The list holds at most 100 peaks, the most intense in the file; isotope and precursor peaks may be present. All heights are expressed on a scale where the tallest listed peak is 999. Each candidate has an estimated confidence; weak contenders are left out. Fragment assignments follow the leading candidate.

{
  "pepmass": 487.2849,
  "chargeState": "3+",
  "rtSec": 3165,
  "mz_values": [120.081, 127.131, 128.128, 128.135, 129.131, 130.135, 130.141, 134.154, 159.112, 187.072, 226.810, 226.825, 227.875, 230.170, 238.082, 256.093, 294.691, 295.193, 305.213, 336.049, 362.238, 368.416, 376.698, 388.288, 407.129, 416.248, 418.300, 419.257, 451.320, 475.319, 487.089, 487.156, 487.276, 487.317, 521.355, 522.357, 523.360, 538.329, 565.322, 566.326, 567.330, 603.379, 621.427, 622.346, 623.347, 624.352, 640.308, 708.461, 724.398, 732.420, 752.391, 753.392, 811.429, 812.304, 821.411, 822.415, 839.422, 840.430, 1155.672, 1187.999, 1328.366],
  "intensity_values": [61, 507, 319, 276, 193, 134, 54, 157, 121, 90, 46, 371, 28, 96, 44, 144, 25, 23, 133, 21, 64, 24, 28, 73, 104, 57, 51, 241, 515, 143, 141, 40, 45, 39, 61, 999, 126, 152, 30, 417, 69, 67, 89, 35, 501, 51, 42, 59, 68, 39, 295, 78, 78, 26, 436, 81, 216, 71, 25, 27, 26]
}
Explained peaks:
  451.320 y1 +K[TMTpro]
  522.357 y2 +A
  621.427 y3 +V
  708.461 y4 +S
  362.238 b1 +[TMTpro]-G
  419.257 b2 +G
  566.326 b3 +F
  623.347 b4 +G
  752.391 b5 +E
  839.422 b6 +S
  821.411 b6-H2O
  538.329 a3
  724.398 a5
  811.429 a6
  187.072 int(GE)
  120.081 immonium F
  305.213 intact tag
  127.131 reporter ion
  128.128 reporter ion
  128.135 reporter ion
  129.131 reporter ion
  130.135 reporter ion
  130.141 reporter ion
  134.154 reporter ion
  523.360 y2 isotope
  567.330 b3 isotope
  624.352 b4 isotope
  753.392 b5 isotope
  822.415 b6-H2O isotope
  840.430 b6 isotope
Candidates:
- [TMTpro]-GGFGESVAK[TMTpro]	high, 99%
Modifications: a TMTpro tag on the N-terminus and a TMTpro tag on K9
Elemental formula: C53[13C]14H108N12[15N]4O19
Theoretical neutral mass: 1458.8328 Da
Mass error: +0.1 ppm
Explained intensity: 76%
Bond coverage: 8 of 8
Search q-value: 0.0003
Measured neutral mass: 1458.833 Da
Order not shown by the fragments: none

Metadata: The digest was prepared with trypsin. Instrument used: Orbitrap Fusion Lumos.